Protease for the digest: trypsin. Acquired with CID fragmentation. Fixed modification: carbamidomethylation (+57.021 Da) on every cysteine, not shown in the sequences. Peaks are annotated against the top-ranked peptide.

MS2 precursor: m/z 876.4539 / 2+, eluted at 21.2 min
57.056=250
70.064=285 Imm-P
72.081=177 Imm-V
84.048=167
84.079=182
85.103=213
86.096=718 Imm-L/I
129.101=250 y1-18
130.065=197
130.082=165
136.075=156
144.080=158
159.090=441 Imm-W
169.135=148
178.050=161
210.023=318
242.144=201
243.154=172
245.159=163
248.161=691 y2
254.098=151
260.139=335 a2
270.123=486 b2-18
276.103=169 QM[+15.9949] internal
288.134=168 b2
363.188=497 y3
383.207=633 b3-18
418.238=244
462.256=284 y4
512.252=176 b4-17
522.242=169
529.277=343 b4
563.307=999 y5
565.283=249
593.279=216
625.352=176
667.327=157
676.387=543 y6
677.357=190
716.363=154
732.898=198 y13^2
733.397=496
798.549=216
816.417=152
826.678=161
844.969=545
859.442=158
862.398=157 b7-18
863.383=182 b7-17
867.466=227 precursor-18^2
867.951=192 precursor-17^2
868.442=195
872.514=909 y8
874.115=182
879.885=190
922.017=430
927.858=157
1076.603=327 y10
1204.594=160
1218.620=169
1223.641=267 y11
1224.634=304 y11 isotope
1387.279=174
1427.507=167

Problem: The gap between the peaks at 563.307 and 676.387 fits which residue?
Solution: They sit 113.080 apart, and that matches leucine or isoleucine (L/I) (residue mass 113.084).

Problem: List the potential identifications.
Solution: WTLQM[+15.9949]GFPVITVDTK, 99%

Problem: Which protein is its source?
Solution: Aminopeptidase N (ANPEP, P15145), residues 539 to 553; it is shared, with other genes numbering 15.